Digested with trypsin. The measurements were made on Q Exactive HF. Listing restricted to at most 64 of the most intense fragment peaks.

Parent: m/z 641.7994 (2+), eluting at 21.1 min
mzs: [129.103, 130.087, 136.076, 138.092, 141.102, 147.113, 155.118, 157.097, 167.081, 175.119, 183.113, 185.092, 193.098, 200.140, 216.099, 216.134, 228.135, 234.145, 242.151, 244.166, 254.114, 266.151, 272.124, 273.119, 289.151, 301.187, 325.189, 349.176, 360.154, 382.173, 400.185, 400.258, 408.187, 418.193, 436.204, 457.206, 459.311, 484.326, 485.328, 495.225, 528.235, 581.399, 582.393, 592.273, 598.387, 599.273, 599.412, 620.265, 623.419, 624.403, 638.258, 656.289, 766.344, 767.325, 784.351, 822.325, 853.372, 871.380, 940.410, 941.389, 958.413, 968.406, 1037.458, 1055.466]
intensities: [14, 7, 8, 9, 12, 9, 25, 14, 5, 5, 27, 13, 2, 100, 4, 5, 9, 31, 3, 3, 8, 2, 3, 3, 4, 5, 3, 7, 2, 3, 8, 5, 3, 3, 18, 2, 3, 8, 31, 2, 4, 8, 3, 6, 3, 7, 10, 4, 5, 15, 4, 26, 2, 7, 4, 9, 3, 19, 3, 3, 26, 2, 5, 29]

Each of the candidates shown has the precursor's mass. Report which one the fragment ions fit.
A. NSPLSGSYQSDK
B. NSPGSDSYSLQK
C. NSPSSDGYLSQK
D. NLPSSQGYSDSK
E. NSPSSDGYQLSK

Answer: D
The b and y ion matches total 4 for A, 1 for B, 1 for C, 13 for D and 2 for E.

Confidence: 99%
Matched peaks: y1 +K at 147.113 | y2 +S at 234.145 | y3 +D at 349.176 | y4 +S at 436.204 | y5 +Y at 599.273 | y6 +G at 656.289 | y7 +Q at 784.351 | y8 +S at 871.380 | y9 +S at 958.413 | y10 +P at 1055.466 | y10^2 at 528.235 | b2 +NL at 228.135 | b3 +P at 325.189 | y1-H2O at 129.103 | y1-NH3 at 130.087 | y2-H2O at 216.134 | y4-H2O at 418.193 | y7-H2O at 766.344 | y7-NH3 at 767.325 | y8-H2O at 853.372 | y9-H2O at 940.410 | y9-NH3 at 941.389 | y10-H2O at 1037.458 | a2 at 200.140 | internal PS-CO at 157.097 | internal PS-H2O at 167.081 | internal PS at 185.092 | internal SQ at 216.099 | internal PSS-H2O at 254.114 | internal PSS at 272.124 | internal SQG at 273.119 | internal SSQG at 360.154 | internal PSSQ at 400.185 | internal PSSQG at 457.206 | internal PSSQGY at 620.265 | imm Y at 136.076